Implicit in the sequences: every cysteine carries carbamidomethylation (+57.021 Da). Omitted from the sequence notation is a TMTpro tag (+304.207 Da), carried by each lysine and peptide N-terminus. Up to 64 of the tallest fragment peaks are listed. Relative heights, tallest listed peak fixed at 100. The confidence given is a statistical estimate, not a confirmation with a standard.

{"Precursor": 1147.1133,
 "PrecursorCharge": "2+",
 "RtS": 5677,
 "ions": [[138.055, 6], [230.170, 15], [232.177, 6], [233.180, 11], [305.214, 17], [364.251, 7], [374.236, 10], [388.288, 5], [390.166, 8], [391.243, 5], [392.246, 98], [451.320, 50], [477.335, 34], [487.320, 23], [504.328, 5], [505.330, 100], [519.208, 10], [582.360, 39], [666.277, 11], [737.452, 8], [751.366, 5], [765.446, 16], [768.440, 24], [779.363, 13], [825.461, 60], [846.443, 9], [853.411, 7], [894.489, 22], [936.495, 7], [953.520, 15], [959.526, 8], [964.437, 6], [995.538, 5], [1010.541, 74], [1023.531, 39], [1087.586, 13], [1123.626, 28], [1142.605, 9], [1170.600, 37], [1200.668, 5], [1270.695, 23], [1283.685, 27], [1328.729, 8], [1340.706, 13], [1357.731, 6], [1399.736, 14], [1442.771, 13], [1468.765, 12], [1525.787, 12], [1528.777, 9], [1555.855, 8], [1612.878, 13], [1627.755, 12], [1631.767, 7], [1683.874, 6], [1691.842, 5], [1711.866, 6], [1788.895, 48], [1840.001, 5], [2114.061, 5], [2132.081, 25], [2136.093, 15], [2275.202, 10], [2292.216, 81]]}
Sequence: SIPYEEFLGQGWMK (prob. 99%)
PTMs: only the fixed ones
Molecular formula: C95[13C]14H163N19[15N]4O28S
Error: +0.5 ppm
Bonds covered: 13 of 13
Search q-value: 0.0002
Neutral mass: 2292.212 Da
Order not fixed by the main ion series: none
Ions assigned:
305.214 → intact tag
364.251 → a1
390.166 → int(PYE)
392.246 → b1
451.320 → y1
477.335 → a2
487.320 → b2-H2O
505.330 → b2
519.208 → int(PYEE)
582.360 → y2
666.277 → int(PYEEF)
737.452 → a4
765.446 → b4
768.440 → y3
779.363 → int(PYEEFL)
825.461 → y4
894.489 → b5
936.495 → y5-NH3
953.520 → y5
995.538 → a6
1010.541 → y6
1023.531 → b6
1123.626 → y7
1142.605 → a7
1170.600 → b7
1270.695 → y8
1283.685 → b8
1340.706 → b9
1399.736 → y9
1468.765 → b10
1525.787 → b11
1528.777 → y10
1683.874 → a12
1691.842 → y11
1711.866 → b12
1788.895 → y12

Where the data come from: Origin (species): Rattus norvegicus. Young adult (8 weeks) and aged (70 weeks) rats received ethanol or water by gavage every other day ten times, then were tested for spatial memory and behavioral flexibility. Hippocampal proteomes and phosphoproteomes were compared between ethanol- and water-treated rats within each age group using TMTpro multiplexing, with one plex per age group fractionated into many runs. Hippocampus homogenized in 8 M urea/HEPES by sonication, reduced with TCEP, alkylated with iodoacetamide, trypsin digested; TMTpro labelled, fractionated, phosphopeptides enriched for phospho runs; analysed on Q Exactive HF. The sample: material: hippocampus; time: aged (70 weeks old at start); tmt mix: ethanol gavage and water gavage rats; fraction: 11. Enzymatic digestion was performed using trypsin. The measurements were made on Q Exactive HF.